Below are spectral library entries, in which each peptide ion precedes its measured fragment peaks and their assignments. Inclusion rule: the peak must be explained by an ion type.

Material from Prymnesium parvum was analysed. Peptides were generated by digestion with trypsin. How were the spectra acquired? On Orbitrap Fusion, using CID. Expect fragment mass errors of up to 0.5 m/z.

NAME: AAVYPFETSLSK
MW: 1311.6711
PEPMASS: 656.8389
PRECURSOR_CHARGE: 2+
(217.0,27) = y(2)-NH3; (234.1,19) = y(2); (242.2,252) = b(3);
(377.2,210) = a(4); (405.2,308) = b(4); (434.2,25) = y(4);
(454.8,82) = y(8)²⁺; (502.2,31) = b(5); (536.3,157) = y(9)²⁺;
(585.8,160) = y(10)²⁺; (647.7,87) = parent-H2O²⁺; (811.5,38) = y(7);
(879.4,22) = b(8); (890.4,23) = y(8)-H2O; (908.4,999) = y(8);
(1071.6,310) = y(9); (1072.4,100) = y(9) 13C
Est. probability: 99%